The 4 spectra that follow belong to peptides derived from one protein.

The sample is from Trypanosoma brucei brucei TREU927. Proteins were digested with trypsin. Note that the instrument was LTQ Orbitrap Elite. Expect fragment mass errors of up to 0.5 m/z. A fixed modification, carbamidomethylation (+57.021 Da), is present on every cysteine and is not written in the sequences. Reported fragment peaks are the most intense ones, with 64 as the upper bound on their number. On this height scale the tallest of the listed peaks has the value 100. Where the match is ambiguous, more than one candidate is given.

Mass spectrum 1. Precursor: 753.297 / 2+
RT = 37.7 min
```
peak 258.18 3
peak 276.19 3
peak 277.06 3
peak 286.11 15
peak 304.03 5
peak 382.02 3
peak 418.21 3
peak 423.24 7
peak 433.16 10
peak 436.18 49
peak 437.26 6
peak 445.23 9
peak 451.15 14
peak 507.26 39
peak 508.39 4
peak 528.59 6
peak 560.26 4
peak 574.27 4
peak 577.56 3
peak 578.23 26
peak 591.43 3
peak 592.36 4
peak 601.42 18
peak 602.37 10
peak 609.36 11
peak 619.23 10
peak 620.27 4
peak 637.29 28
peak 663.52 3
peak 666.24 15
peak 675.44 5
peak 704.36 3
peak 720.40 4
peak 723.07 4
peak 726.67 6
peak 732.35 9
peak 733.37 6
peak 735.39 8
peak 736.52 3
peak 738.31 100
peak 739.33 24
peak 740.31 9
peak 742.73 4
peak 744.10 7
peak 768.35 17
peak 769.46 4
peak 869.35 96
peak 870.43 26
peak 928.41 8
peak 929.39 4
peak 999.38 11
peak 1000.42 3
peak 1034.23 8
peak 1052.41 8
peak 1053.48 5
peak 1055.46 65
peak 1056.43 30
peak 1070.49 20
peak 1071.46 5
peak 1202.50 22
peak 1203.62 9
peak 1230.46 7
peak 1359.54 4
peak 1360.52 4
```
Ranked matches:
#1 SSEFWMCAACEK [firm, 99%]
Annotated peaks:
258.18	y2-H2O
286.11	b3-H2O
304.03	b3
418.21	y3-H2O
423.24	a4
433.16	b4-H2O
436.18	y3
437.26	y3 13C
451.15	b4
507.26	y4
508.39	y4 13C
560.26	y5-H2O
578.23	y5
609.36	a5
619.23	b5-H2O
637.29	b5
666.24	y10++
720.40	y6-H2O
738.31	y6
739.33	y6 13C
768.35	b6
769.46	b6 13C
869.35	y7
870.43	y7 13C
928.41	b7
929.39	b7 13C
999.38	b8
1000.42	b8 13C
1052.41	b9-H2O
1053.48	b9-H2O 13C
1055.46	y8
1056.43	y8 13C
1070.49	b9
1071.46	b9 13C
1202.50	y9
1203.62	y9 13C
1230.46	b10
1359.54	b11

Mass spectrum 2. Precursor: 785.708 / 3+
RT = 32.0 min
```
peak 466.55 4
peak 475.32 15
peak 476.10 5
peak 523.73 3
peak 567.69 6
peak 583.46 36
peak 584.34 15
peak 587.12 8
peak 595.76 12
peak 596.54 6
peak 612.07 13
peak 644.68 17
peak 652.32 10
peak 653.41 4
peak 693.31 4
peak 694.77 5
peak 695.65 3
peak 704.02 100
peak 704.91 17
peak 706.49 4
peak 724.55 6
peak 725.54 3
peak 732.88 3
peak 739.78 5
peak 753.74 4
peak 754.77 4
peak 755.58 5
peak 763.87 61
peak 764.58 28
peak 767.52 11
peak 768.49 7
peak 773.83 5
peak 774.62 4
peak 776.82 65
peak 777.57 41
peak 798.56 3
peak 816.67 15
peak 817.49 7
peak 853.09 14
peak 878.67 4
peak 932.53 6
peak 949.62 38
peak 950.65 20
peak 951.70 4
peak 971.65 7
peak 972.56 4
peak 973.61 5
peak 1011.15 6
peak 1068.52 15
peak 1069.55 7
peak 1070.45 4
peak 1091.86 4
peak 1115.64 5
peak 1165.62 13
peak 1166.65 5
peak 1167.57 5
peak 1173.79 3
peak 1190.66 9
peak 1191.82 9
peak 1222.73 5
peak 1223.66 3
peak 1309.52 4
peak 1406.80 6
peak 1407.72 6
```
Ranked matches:
#1 KPRPASSPGAPSGPPGFDWMCR [firm, 99%]
Annotated peaks:
475.32	b10++
583.46	y9++
587.12	b13-H2O++
595.76	b13++
612.07	y10++
644.68	b14++
652.32	y4
653.41	y4 13C
704.02	y12++
706.49	b7-H2O
724.55	b7
725.54	b7 13C
767.52	y5
768.49	y5 13C
816.67	y15++
878.67	b9
949.62	b10
950.65	b10 13C
1011.15	b20++
1068.52	y8
1069.55	y8 13C
1115.64	b12-H2O
1165.62	y9
1166.65	y9 13C
1190.66	b13
1222.73	y10
1223.66	y10 13C
1406.80	y12
1407.72	y12 13C

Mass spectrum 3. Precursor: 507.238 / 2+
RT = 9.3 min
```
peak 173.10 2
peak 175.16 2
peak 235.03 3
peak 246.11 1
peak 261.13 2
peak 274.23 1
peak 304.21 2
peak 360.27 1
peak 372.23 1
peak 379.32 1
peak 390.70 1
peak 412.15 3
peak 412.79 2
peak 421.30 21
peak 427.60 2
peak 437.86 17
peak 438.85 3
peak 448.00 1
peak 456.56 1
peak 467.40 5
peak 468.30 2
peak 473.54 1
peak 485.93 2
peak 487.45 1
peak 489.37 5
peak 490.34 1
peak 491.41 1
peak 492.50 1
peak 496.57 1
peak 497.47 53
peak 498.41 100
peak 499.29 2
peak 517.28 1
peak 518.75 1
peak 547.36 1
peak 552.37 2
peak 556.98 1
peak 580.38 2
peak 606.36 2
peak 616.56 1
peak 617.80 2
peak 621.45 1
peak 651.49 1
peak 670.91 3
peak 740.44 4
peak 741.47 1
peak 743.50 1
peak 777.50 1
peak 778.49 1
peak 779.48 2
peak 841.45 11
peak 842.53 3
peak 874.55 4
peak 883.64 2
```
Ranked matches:
#1 TATCIYER [firm, 99%]
Annotated peaks:
173.10	b2
175.16	y1
304.21	y2
421.30	y6++
467.40	y3
498.41	precursor-H2O++
740.44	y5
741.47	y5 13C
841.45	y6
842.53	y6 13C

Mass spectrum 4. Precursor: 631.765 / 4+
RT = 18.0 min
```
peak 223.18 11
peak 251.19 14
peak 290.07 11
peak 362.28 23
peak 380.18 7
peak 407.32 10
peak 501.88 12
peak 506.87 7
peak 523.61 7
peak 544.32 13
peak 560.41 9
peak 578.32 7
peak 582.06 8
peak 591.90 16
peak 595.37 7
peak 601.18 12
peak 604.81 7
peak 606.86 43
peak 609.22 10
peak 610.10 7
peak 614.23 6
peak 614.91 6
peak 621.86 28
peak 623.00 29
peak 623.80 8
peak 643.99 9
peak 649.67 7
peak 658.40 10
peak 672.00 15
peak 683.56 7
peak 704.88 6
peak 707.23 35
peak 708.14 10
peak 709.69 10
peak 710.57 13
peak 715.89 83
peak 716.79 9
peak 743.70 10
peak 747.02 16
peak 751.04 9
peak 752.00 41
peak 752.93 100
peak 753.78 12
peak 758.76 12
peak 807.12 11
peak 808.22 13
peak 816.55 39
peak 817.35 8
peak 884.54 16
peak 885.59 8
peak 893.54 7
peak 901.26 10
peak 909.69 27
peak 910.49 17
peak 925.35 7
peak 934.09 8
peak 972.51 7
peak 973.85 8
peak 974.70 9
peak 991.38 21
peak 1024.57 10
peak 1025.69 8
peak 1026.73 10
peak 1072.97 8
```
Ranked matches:
#1 HIEPTEWECCHCGAVNHMTR [firm, 99%]
Annotated peaks:
223.18	a2
251.19	b2
362.28	b3-H2O
380.18	b3
407.32	y3
501.88	y12+++
523.61	y9++
544.32	y4
560.41	b5-H2O or b13-H2O+++
578.32	b5
591.90	y10++ or b9++
606.86	y14+++
649.67	y15+++
658.40	y5
672.00	y11++ or b10++
683.56	y16+++
707.23	b6
708.14	b6 13C
715.89	y17+++
752.00	y12++
758.76	y18+++
816.55	y13++
884.54	b14++
893.54	b7
909.69	y14++
934.09	b15++
973.85	y15++
991.38	b16++
1024.57	y16++
1072.97	y17++

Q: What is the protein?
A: RanBP2-type domain-containing protein (Tb10.70.1110, Q38B21).

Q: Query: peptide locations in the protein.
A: SSEFWMCAACEK (130-141), KPRPASSPGAPSGPPGFDWMCR (250-271), HIEPTEWECCHCGAVNHMTR (292-311), TATCIYER (332-339).

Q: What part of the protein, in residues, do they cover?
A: Covered: 62 of 546 residues = 11%.